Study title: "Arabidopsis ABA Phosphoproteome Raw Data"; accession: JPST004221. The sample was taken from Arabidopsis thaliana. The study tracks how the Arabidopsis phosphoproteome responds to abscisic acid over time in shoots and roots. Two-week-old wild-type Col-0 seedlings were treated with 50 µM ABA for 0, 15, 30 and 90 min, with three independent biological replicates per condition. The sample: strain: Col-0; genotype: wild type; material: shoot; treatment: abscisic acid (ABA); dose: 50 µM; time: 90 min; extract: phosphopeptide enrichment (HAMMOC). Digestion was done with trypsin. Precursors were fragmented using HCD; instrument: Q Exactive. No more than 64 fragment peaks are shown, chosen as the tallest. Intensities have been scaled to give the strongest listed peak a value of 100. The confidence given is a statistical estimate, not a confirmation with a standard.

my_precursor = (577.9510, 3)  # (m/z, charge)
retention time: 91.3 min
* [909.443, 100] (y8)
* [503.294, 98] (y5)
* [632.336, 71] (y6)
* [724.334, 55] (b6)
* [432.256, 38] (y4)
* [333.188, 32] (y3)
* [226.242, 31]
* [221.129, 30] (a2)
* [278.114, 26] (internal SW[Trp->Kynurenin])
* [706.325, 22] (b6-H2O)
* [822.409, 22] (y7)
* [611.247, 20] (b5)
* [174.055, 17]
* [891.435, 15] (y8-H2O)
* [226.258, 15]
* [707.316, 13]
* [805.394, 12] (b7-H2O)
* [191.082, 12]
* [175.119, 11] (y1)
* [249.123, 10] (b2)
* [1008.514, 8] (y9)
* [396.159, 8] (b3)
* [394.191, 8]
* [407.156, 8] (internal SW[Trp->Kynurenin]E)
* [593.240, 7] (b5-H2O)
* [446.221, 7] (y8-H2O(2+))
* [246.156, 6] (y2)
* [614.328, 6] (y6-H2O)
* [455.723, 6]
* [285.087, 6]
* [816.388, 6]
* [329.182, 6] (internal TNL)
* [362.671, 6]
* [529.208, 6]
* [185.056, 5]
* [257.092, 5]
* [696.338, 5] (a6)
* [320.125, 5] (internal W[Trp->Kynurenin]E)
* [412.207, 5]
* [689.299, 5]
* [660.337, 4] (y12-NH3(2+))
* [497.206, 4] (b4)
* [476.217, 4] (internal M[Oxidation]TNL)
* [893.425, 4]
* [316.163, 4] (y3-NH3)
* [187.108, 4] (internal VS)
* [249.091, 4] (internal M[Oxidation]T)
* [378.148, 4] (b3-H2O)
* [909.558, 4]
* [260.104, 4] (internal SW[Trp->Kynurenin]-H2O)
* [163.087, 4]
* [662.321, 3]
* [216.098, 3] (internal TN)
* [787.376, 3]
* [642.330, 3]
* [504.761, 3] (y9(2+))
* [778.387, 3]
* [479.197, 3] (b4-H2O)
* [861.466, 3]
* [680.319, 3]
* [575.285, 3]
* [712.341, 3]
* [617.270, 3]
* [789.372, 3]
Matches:
1) TFM[Oxidation]TNLVSW[Trp->Kynurenin]EAVSAR | highly likely, 90%
Molecular formula: C75H118N20O25S; Matched intensity: 78%; Protein: Superoxide dismutase [Fe] 1, chloroplastic (FSD1, P21276); Protein positions: 189-203; Precursor neutral mass: 1730.831 Da; Residues whose order the peaks leave open: T1-F2